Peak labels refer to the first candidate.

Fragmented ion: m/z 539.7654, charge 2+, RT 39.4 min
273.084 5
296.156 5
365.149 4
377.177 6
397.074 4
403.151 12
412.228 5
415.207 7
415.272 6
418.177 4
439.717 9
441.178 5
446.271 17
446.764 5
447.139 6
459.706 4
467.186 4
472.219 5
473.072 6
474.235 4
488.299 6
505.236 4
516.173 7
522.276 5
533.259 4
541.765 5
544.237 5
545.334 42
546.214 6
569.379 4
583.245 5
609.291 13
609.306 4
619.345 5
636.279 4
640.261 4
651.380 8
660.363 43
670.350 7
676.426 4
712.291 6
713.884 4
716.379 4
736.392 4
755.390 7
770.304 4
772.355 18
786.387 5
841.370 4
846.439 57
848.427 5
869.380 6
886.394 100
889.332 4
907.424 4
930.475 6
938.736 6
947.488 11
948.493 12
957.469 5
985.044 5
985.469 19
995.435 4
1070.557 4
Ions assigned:
846.439: y7
660.363: y6
545.334: y5
446.271: y4
948.493: y8 M+1
947.488: y8
415.207: y7-17(2+)
472.219: int. WDVA
Peptide candidates:
  MTWDVALSR, probability 99%
Modifications: none; Calculated mass: 1077.5277 Da; Precursor mass error: -10.6 ppm; Share of listed intensity explained: 32%; Cleavages seen: 5 of 8; Specificity: one end was not made by the enzyme

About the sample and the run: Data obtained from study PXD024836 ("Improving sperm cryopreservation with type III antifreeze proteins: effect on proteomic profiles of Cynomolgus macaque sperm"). Recorded for this sample: organism: Macaca fascicularis; material: sperm. Peptides were produced with trypsin as the protease. Data were collected on timsTOF Pro.